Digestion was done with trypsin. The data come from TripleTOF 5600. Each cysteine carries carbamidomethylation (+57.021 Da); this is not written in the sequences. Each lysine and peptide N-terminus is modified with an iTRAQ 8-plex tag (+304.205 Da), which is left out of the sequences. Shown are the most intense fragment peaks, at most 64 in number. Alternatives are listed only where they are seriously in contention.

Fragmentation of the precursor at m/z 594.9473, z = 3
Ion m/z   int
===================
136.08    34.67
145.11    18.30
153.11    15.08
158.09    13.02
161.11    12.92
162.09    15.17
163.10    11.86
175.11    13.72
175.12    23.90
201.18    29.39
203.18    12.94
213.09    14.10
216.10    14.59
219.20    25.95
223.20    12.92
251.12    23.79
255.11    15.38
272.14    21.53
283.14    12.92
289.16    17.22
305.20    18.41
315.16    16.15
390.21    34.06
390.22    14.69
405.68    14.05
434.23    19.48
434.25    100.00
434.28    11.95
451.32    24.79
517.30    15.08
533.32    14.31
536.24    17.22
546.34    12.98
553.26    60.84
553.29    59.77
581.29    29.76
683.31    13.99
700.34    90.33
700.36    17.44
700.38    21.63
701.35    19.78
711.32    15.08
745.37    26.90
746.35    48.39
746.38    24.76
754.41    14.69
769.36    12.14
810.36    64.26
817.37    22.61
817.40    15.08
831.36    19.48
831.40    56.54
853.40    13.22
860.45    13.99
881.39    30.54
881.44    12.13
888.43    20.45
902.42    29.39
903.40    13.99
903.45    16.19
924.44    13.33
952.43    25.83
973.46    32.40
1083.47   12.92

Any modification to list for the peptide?
Yes, the peptide has oxidation on M2.

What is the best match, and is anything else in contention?
EM(+15.99)NDAAMFYTNR (0.90)

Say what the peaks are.
y(1) +R 175.12
y(2) +N 289.16
y(3) +T 390.21
y(5) +FY 700.34
y(6) +M 831.40
y(7) +A 902.42
y(8) +A 973.46
b(1) +E 434.25
b(2) +M(+15.99) 581.29
b(4) +ND 810.36
b(5) +A 881.39
b(6) +A 952.43
b(7) +M 1083.47
y(1)-NH3 158.09
y(2)-NH3 272.14
y(4)-NH3 536.24
y(5)-NH3 683.31
b(5)-CH4SO 817.40
b(6)-CH4SO 888.43
a(2) 553.29
a(5) 853.40
a(6) 924.44
internal-TN 216.10
imm Y 136.08

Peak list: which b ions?
b1, b2, b4, b5, b6 and b7.

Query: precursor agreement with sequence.
The theoretical value, m/z 594.9413, yields a relative error of +10.1 ppm.